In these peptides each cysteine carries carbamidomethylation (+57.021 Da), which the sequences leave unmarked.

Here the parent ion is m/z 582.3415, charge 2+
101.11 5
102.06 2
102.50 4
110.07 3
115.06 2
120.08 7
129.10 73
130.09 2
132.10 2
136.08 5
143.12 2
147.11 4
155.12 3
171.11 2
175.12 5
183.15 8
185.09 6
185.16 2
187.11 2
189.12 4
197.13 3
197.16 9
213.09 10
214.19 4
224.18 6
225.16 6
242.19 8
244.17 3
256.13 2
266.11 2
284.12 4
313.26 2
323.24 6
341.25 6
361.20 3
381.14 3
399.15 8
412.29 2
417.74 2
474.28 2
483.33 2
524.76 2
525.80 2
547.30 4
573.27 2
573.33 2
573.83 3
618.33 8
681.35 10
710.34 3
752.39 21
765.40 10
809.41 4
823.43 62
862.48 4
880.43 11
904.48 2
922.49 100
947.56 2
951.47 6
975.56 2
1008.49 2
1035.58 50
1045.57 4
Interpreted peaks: 175.12: y1 +R, 823.43: y6, 922.49: y7 +V, 1035.58: y8 +L, 242.19: b2 +KL, 341.25: b3 +V, 904.48: y7-18, 224.18: b2-18, 225.16: b2-17, 323.24: b3-18, 101.11: a1, 214.19: a2, 313.26: a3, 573.33: prec-18^2+, 573.83: prec-17^2+, 102.06: imm. E, 136.08: imm. Y
Top hit: KLVYEKDLR, doubtful or KLQEKW(kyn)SLK, doubtful
Observed mass: 1162.668 Da

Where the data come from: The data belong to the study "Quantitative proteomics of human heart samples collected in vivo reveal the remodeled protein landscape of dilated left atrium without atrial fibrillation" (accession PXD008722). Species: Homo sapiens. Recorded for this sample: material: right atrium biopsy; clinical group: mitral valve regurgitation; fraction: 1. Enzyme: trypsin. For these measurements the instrument was Q Exactive and fragmentation was done by HCD.